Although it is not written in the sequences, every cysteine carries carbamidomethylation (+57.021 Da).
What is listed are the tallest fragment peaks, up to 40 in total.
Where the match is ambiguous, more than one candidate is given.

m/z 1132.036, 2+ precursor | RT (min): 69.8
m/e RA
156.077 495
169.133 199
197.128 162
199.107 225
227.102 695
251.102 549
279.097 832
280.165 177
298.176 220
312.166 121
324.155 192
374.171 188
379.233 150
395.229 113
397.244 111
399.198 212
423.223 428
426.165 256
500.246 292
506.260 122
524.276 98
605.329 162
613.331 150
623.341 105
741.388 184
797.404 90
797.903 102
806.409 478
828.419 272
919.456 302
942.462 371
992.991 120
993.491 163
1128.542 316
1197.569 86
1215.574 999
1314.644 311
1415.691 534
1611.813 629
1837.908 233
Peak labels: y1 156.077; int. PV-CO 169.133; int. PV 197.128; int. PE-CO 199.107; int. PE 227.102; a2 251.102; b2 279.097; int. PVT-H2O 280.165; int. PVT 298.176; y3 312.166; int. PEP 324.155; int. FPE 374.171; int. PVTV 397.244; y4 399.198; int. PEPV 423.223; b3 426.165; y5 500.246; y6 613.331; int. PEPVTV 623.341; y8 741.388; y16-H2O 2+ 797.404; y16-NH3 2+ 797.903; y16 2+ 806.409; y9 828.419; y18 2+ 919.456; y10 942.462; y19 2+ 992.991; y19 2+ iso1 993.491; y11 1128.542; y12-H2O 1197.569; y12 1215.574; y13 1314.644; y14 1415.691; y16 1611.813; y18 1837.908
Best candidate: DYFPEPVTVSWNSGALTSGVH
How sure: very high
Mods: none
Monoisotopic mass: 2262.0593 Da
Matched intensity: 94%
Observed mass: 2262.057 Da
Residues whose order the peaks leave open: D1-Y2, P4-E5, P6-V7, G14-A15, G19-V20

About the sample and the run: Material from Homo sapiens was analysed. Experimental condition: material: serum antibodies; extract: desmoglein affinity column unbound fraction; method: LC-MS/MS, Q Exactive Plus. MS/MS fragmentation: HCD.